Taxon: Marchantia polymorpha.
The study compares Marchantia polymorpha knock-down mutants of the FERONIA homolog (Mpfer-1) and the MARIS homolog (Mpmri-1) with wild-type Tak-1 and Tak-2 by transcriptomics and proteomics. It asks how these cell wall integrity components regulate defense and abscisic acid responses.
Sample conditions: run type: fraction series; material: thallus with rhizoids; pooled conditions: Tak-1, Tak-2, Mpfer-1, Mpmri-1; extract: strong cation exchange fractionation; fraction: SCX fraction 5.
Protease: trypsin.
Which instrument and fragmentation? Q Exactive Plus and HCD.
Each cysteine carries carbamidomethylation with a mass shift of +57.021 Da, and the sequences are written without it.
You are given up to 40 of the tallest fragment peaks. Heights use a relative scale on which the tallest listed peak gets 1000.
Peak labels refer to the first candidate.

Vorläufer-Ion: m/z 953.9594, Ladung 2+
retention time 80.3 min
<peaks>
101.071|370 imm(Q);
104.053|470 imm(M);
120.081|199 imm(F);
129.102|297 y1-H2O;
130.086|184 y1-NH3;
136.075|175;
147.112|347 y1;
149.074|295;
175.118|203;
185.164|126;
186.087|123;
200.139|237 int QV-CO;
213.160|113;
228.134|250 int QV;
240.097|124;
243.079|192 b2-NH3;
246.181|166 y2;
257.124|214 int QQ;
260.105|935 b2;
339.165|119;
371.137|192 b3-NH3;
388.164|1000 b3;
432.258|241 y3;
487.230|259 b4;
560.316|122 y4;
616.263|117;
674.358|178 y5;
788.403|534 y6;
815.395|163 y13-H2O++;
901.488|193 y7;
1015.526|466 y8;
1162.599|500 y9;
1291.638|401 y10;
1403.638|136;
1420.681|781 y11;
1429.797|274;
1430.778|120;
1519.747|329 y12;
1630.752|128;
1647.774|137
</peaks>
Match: MQQVEEFNINNQWVK, 99%
PTMs: none
Molecular formula: C84H127N23O26S
Precursor mass error: -0.0 ppm
Cleavages seen: 13 of 14
Order taken from the database: M1-Q2